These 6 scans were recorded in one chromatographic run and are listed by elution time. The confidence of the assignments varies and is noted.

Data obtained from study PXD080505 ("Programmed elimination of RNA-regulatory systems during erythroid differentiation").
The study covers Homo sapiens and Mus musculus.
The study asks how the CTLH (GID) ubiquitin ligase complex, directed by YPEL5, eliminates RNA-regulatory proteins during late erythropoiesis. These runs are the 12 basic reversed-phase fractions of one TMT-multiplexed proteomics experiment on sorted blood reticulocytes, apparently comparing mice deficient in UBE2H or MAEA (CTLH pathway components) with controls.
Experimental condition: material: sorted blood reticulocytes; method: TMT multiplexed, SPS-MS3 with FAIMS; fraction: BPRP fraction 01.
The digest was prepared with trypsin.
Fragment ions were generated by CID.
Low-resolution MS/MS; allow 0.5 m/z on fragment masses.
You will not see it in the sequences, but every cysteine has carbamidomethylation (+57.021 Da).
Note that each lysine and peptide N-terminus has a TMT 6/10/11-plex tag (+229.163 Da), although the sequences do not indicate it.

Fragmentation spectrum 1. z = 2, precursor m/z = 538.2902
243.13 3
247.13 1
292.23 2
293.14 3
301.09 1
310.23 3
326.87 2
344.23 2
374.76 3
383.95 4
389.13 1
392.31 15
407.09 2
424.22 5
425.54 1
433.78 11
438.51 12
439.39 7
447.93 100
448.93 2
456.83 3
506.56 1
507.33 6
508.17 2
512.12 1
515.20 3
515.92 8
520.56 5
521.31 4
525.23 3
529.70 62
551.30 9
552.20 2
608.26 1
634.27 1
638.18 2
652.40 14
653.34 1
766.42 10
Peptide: AHLTNQY
Probability correct: 0.99
Formula: C45[13C]4H75N12[15N]O14
Bonds covered: 5 of 6
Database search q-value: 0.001
Specificity: one end was not made by the enzyme
Peak assignments: 447.93 (b6++) | 529.70 (precursor-H2O++) | 652.40 (b4+) | 766.42 (b5+) | 551.30 (b3+) | 507.33 (y4-H2O+) | 424.22 (y3+) | 525.23 (y4+) | 293.14 (y2-NH3+) | 310.23 (y2+) | 292.23 (y2-H2O+) | 407.09 (y3-NH3+) | 638.18 (y5+) | 552.20 (b3+ isotope) | 653.34 (b4+ isotope)

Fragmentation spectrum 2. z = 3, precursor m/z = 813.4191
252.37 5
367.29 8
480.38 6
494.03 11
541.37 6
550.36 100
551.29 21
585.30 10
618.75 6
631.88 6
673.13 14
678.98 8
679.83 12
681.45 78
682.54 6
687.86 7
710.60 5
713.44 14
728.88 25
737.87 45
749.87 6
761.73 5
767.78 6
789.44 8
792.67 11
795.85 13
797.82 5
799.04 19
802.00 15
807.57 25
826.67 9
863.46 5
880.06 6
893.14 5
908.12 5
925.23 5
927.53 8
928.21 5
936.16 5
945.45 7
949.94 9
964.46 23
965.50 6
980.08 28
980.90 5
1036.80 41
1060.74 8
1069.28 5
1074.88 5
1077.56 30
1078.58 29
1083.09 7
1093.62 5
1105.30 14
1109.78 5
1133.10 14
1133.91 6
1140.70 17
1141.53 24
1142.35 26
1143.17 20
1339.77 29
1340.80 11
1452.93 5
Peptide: HLAQIGDEMDHNIQPTLVR with a sodium ion in place of a proton (+21.982 Da); the site is not settled
Probability correct: 0.90
Peak assignments: 681.45 (b10++) | 737.87 (y12++) | 1036.80 (y18++) | 1077.56 (y9+) | 980.08 (y17++) | 728.88 (y12-H2O++) | 807.57 (precursor-H2O+++) | 964.46 (b7+) | 713.44 (y6+) | 795.85 (y13++) | 585.30 (y5+) | 927.53 (b14++) | 367.29 (b1+) | 1083.09 (b17++) | 480.38 (b2+) | 749.87 (b11++) | 965.50 (b7+ isotope) | 797.82 (b12-H2O++) | 1093.62 (b8+) | 863.46 (b13++)

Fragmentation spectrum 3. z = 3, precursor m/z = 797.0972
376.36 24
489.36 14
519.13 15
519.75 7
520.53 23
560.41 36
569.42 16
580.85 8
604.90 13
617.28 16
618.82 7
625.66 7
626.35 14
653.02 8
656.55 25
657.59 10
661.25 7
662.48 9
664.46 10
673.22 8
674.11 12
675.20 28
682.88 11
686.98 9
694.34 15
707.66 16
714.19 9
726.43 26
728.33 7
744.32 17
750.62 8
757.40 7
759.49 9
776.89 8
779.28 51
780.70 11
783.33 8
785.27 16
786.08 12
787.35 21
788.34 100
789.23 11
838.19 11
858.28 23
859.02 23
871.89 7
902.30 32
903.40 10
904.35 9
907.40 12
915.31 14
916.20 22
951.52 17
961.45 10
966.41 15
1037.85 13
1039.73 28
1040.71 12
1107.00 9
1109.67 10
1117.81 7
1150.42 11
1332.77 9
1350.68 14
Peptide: N[Deamidated]SQDYQALTVHDNLAIK
Probability correct: 0.55
Not ruled out: NSQDYQ[Deamidated]ALTVHDNLAIK (0.35); NSQ[Deamidated]DYQALTVHDNLAIK (0.10)
These differ only in where the modification sits.
Peak assignments, assuming the first: 560.41 (y3+) | 902.30 (y6+) | 1039.73 (y7+) | 675.20 (b4+) | 656.55 (y4-NH3+) | 376.36 (y1+) | 520.53 (y7++) | 859.02 (b13++) | 858.28 (y13++) | 787.35 (y5+) | 744.32 (b11++) | 966.41 (b6+) | 489.36 (y2+) | 915.31 (b14++ or y14++) | 1350.68 (b10+) | 626.35 (b9++) | 1040.71 (y7+ isotope) | 1150.42 (b8+) | 838.19 (b5+) | 657.59 (y4-NH3+ isotope) | 903.40 (y6+ isotope) | 776.89 (y12++)

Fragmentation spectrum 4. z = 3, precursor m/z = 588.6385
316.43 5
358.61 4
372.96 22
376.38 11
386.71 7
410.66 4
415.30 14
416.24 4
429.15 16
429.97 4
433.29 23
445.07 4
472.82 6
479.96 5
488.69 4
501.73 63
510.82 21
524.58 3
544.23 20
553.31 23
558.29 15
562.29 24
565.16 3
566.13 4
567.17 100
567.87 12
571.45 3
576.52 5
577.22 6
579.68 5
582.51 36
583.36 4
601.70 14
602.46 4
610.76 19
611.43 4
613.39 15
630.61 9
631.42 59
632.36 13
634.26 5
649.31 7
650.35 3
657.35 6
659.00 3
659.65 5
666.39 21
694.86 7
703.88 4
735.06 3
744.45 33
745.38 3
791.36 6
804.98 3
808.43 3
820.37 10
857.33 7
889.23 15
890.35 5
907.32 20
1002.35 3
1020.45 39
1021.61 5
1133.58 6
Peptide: CDEWSIIS[Dehydrated]EGK
Probability correct: 0.80
Not ruled out: CDEWSIISE[Dehydrated]GK (0.10)
These differ only in where the modification sits.
Peak assignments, assuming the first: 567.17 (b7++) | 501.73 (b6-H2O++) | 631.42 (y4+) | 1020.45 (b6+) | 582.51 (precursor-H2O+++) | 744.45 (y5+) | 562.29 (y3+) | 433.29 (y2+) | 372.96 (y5++) | 666.39 (b9++) | 510.82 (b6++) | 907.32 (b5+) | 544.23 (y3-H2O+) | 429.15 (y6++) | 613.39 (y4-H2O+) | 558.29 (b7-H2O++) | 415.30 (y2-H2O+) | 601.70 (b8++) | 632.36 (y4+ isotope) | 376.38 (y1+) | 820.37 (b4+) | 630.61 (y9++) | 694.86 (b10++) | 472.82 (y7++) | 657.35 (b9-H2O++) | 1133.58 (b7+) | 634.26 (b3+) | 1021.61 (b6+ isotope) | 745.38 (y5+ isotope)

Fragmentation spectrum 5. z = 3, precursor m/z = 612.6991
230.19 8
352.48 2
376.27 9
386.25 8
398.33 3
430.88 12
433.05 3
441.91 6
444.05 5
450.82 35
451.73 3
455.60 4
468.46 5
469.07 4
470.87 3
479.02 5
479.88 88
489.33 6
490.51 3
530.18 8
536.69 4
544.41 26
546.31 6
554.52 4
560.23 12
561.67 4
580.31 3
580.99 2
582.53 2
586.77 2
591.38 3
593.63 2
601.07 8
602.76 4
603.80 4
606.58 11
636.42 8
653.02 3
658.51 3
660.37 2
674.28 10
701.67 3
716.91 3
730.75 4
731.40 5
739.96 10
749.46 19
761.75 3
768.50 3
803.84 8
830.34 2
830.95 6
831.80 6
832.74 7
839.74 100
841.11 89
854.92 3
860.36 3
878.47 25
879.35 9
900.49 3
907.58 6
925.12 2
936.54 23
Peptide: AKYDEIFLK + a sodium ion in place of a proton (+21.982 Da) (site open)
Probability correct: 0.90
Peak assignments: 450.82 (y5++) | 544.41 (b5++) | 936.54 (b4+) | 749.46 (y4+) | 674.28 (b7++) | 376.27 (y1+) | 636.42 (y3+) | 489.33 (y2+) | 768.50 (y8++) | 658.51 (b2+) | 900.49 (y5+)

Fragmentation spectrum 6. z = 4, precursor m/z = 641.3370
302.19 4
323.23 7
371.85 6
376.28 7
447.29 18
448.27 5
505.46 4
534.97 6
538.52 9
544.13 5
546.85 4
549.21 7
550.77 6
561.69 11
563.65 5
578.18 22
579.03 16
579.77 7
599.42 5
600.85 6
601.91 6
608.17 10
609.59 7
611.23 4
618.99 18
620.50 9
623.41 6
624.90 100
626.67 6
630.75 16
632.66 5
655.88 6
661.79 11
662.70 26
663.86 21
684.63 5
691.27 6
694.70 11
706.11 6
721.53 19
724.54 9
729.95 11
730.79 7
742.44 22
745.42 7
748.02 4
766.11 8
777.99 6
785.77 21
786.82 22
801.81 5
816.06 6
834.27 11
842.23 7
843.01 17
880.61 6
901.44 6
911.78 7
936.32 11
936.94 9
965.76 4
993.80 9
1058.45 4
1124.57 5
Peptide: unassigned